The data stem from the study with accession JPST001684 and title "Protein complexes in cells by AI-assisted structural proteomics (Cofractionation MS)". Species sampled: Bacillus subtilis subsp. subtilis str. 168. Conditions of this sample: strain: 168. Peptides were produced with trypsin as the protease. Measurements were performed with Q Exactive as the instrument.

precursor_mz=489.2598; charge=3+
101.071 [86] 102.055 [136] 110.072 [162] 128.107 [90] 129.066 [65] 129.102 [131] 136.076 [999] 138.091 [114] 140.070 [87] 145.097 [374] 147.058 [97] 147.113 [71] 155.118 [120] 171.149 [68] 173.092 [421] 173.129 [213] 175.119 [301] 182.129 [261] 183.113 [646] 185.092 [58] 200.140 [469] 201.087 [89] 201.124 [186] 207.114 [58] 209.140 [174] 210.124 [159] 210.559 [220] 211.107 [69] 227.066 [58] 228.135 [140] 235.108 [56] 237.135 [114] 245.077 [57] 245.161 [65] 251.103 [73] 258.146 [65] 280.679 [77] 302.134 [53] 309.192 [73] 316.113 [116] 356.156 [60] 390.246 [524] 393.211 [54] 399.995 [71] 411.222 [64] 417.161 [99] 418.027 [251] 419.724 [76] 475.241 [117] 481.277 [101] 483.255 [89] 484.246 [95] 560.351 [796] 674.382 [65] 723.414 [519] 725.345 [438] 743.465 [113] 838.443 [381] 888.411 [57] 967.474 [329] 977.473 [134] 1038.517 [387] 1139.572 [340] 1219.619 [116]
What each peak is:
a1	101.071
immonium E	102.055
immonium Y	136.076
int. TA-CO	145.097
int. TA	173.092
int. VT-CO	173.129
y1	175.119
int. VT-H2O	183.113
a2	200.140
int. AE	201.087
int. VT	201.124
int. YA-CO	207.114
b2-H2O	210.124
b2-NH3	211.107
int. ED-H2O	227.066
b2	228.135
int. YA	235.108
int. ED	245.077
y4++	245.161
int. AVS	258.146
y5++	280.679
int. TAE	302.134
b3-H2O	309.192
int. AED	316.113
y3	390.246
b4-NH3	411.222
int. TAED	417.161
y7++	419.724
y8-H2O++	475.241
b5-H2O	481.277
precursor-H2O+++	483.255
y8++	484.246
y5	560.351
y6	723.414
b7-H2O	725.345
y7	838.443
b8-H2O	888.411
y9	1038.517
y10	1139.572
Top hit: QVVTAEDYAVSKR
Estimated confidence: 99%
Could also be: none
PTMs: none
Chemical formula: C63H104N18O22
Precursor error: +0.2 ppm
Intensity explained: 75%
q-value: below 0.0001
Observed mass: 1464.758 Da
Order taken from the database: Q1-V2, S11-K12